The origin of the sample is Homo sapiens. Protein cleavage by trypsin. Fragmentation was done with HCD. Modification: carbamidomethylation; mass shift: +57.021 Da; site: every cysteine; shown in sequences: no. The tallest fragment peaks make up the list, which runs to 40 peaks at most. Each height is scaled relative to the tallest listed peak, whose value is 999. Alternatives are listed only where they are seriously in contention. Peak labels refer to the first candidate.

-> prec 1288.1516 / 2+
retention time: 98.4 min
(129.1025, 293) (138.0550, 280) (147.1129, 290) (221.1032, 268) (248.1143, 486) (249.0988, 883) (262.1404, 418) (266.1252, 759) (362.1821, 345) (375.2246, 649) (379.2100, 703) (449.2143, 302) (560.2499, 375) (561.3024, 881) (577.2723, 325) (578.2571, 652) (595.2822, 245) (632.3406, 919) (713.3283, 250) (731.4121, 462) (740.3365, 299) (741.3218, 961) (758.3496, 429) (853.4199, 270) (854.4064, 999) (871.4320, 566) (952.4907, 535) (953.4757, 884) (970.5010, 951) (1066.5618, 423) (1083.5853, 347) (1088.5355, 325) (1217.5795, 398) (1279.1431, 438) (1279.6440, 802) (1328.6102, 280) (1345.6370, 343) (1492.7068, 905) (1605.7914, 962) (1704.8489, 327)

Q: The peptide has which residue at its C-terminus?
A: K = lysine.

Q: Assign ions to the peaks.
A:
147.1129  y(1)
262.1404  y(2)
375.2246  y(3)
561.3024  y(4)
632.3406  y(5)
731.4121  y(6)
1088.5355  y(9)
1217.5795  y(10)
1345.6370  y(11)
1492.7068  y(12)
1605.7914  y(13)
1704.8489  y(14)
266.1252  b(2)
379.2100  b(3)
595.2822  b(5)
758.3496  b(6)
871.4320  b(7)
970.5010  b(8)
1083.5853  b(9)
129.1025  y(1)-H2O
1328.6102  y(11)-NH3
248.1143  b(2)-H2O
249.0988  b(2)-NH3
362.1821  b(3)-NH3
449.2143  b(4)-NH3
577.2723  b(5)-H2O
578.2571  b(5)-NH3
740.3365  b(6)-H2O
741.3218  b(6)-NH3
853.4199  b(7)-H2O
854.4064  b(7)-NH3
952.4907  b(8)-H2O
953.4757  b(8)-NH3
1066.5618  b(9)-NH3
1279.1431  p-H2O++
1279.6440  p-NH3++

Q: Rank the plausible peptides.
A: QHLSEYLVLFQENQDVAWLDK (99%)